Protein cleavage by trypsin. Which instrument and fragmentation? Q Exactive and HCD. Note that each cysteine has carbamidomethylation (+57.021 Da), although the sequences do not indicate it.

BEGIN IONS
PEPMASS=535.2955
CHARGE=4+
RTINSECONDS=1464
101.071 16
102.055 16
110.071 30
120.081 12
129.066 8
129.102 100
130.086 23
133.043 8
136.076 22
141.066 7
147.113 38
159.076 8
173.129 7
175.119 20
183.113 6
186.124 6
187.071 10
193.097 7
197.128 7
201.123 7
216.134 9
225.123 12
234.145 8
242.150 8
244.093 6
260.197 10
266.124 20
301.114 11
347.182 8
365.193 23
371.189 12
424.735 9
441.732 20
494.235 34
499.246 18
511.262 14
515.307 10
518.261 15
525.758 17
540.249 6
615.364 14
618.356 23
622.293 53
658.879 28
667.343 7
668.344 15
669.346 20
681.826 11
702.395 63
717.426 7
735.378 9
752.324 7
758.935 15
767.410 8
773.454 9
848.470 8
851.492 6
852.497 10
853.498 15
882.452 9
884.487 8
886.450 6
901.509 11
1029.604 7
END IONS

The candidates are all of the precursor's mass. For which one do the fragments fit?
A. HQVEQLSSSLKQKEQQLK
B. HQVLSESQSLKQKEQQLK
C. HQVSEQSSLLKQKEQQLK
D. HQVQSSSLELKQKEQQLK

Which one? A, HQVEQLSSSLKQKEQQLK.

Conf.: 0.99
Identified fragments:
- imm Q, 101.07
- imm E, 102.06
- imm H, 110.07
- y1-H2O, 129.10
- y1-NH3, 130.09
- y1, 147.11
- int(LS-CO), 173.13
- int(LS-H2O), 183.11
- int(LS), 201.12
- int(QL), 242.15
- y2, 260.20
- b2, 266.12
- b3-H2O, 347.18
- b3, 365.19
- int(EQL), 371.19
- b4, 494.24
- y8++, 515.31
- y10++, 615.36
- b5, 622.29
- y11++, 658.88
- y12++, 702.40
- b6, 735.38
- y13++, 758.94
- y6, 773.45
- y7-NH3, 884.49
- y7, 901.51
- y8, 1029.60